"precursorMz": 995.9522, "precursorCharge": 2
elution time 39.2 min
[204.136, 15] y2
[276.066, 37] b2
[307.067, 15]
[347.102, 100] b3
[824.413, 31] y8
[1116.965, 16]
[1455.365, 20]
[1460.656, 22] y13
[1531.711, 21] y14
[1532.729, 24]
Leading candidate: C(cam)DAIATDC(cam)FLSGFTDIGK
P(correct): 90%
PTMs: carbamidomethylation on C1 and carbamidomethylation on C8; Molecular formula: C85H131N21O30S2; Theoretical neutral mass: 1989.8812 Da; Error: +4.3 ppm; Bonds covered: 6 of 17; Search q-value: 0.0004; Measured neutral mass: 1989.890 Da

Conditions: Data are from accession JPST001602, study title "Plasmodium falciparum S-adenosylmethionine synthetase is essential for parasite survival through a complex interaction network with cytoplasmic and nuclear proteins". Recorded for this sample: organism: Plasmodium falciparum; strain: NF54; extract: streptavidin pull-down of biotinylated proteins; method: nanoLC-MS/MS Orbitrap Exploris 480 DDA positive mode. Protease for the digest: trypsin. Fragmentation = HCD.